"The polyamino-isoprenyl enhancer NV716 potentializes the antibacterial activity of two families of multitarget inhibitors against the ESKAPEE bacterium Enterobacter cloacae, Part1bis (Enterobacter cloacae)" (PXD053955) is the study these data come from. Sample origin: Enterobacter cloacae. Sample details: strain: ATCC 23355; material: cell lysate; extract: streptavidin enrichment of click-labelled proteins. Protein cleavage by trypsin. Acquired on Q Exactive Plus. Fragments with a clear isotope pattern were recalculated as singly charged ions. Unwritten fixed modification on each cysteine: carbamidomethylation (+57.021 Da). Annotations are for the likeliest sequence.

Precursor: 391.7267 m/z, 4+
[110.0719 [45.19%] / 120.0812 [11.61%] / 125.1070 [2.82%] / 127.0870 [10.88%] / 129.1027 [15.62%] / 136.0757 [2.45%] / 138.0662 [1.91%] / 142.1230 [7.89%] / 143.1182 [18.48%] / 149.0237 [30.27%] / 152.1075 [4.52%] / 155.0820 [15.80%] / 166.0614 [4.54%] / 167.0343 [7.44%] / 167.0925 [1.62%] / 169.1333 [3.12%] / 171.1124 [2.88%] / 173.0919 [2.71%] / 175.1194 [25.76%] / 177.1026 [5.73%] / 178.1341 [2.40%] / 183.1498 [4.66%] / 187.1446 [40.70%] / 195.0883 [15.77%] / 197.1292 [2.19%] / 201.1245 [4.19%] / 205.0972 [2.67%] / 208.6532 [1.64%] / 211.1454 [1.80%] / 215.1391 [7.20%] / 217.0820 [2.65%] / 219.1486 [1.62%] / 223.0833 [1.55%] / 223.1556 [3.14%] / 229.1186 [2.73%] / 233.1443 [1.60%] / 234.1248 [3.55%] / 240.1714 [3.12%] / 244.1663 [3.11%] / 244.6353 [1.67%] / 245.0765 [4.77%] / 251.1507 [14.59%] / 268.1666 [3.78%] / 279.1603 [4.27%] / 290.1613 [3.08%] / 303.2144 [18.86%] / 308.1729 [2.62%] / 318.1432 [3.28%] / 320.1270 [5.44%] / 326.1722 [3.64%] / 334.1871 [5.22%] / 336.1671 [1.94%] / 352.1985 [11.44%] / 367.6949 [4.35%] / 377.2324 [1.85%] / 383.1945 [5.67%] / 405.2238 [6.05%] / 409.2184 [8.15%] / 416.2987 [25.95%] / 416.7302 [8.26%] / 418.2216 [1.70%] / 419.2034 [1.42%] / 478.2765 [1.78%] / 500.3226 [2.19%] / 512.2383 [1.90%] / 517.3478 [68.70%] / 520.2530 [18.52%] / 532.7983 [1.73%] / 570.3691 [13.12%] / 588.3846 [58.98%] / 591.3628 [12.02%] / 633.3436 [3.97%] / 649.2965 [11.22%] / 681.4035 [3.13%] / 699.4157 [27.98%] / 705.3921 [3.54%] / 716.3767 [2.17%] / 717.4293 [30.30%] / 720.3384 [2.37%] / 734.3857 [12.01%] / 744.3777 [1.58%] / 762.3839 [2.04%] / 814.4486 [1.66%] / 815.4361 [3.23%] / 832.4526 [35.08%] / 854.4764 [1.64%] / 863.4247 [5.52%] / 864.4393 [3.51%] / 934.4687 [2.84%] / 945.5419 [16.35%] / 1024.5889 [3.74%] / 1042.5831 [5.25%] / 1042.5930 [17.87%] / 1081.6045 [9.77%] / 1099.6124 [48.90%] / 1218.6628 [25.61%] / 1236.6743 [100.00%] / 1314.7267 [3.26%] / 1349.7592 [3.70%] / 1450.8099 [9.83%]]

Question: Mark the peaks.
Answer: 175.1194 is y1 +R | 303.2144 is y2 +K | 416.2987 is y3 +L | 208.6532 is y3^2 | 517.3478 is y4 +T | 588.3846 is y5 +A | 717.4293 is y6 +E | 832.4526 is y7 +D | 416.7302 is y7^2 | 945.5419 is y8 +L | 1042.5930 is y9 +P | 1099.6124 is y10 +G | 1236.6743 is y11 +H | 1349.7592 is y12 +L | 1450.8099 is y13 +T | 215.1391 is b2 +LT | 233.1443 is b4^2 +LH | 500.3226 is y4-17 | 570.3691 is y5-18 | 699.4157 is y6-18 | 814.4486 is y7-18 | 815.4361 is y7-17 | 1024.5889 is y9-18 | 1081.6045 is y10-18 | 1218.6628 is y11-18 | 197.1292 is b2-18 | 187.1446 is a2 | 127.0870 is int GP-28 | 155.0820 is int GP | 167.0925 is int HG-28 | 173.0919 is int AT | 183.1498 is int PL-28 | 195.0883 is int HG | 201.1245 is int LD-28 | 211.1454 is int PL | 217.0820 is int DE-28 | 223.1556 is int LH-28 | 229.1186 is int LD | 245.0765 is int DE | 251.1507 is int LH | 268.1666 is int GPL | 308.1729 is int LHG | 326.1722 is int PLD | 334.1871 is int TLH-18 | 352.1985 is int TLH | 383.1945 is int GPLD | 405.2238 is int LHGP | 409.2184 is int TLHG | 110.0719 is imm H

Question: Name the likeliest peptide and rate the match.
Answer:
1. LTLHGPLDEATLKR | 99%